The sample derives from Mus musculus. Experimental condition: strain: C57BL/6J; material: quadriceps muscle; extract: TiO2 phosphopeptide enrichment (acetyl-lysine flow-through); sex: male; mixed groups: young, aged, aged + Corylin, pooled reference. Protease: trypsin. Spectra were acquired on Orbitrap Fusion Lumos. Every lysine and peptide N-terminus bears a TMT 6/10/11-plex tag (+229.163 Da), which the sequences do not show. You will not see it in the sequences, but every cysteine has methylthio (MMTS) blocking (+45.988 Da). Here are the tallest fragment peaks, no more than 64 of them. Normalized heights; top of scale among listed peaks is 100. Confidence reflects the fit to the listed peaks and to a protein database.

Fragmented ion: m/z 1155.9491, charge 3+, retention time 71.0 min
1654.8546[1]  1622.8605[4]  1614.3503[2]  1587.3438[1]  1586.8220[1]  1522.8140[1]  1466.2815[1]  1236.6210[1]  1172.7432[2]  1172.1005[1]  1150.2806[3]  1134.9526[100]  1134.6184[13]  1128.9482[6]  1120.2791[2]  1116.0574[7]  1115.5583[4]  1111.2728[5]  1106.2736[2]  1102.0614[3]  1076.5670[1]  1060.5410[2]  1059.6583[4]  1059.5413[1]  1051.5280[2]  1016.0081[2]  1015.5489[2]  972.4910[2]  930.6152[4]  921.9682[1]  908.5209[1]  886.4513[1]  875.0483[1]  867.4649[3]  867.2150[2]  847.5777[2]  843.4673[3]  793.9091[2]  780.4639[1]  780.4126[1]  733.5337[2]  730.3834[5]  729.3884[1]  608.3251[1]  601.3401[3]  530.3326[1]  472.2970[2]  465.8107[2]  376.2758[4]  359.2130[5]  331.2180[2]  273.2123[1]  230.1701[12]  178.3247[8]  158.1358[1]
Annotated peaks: 376.2758 y1 +K, 733.5337 y2 +K, 847.5777 y3 +N, 359.2130 b1 +E, 472.2970 b2 +L, 601.3401 b3 +E, 730.3834 b4 +E, 843.4673 b5 +I, 1059.5413 b7 +SE, 608.3251 b8^2 +R, 729.3884 b10^2 +LE, 1586.8220 b11 +E, 793.9091 b11^2, 886.4513 b14^2 +AGG, 921.9682 b15^2 +A, 972.4910 b16^2 +T, 1016.0081 b17^2 +S, 1051.5280 b18^2 +A, 1115.5583 b19^2 +Q, 1172.1005 b20^2 +I, 1236.6210 b21^2 +E, 930.6152 y4-CH4SO, 1059.6583 y5-CH4SO, 1172.7432 y6-CH4SO, 331.2180 a1, 1134.6184 precursor-CH4SO^3, 1150.2806 precursor-NH3^3, 230.1701 tag ion, 1116.0574 b19^2+i
Rank 1: ELEEISERLEEAGGATSAQIEM[Oxidation]NKK
Match probability: 99%
Modified residues: oxidation on M22
Theoretical neutral mass: 3464.8277 Da
Mass error: -0.6 ppm
Bonds covered: 20 of 24
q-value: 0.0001
Measured neutral mass: 3464.825 Da
Order taken from the database: S6-E7, L9-E10, A12-G14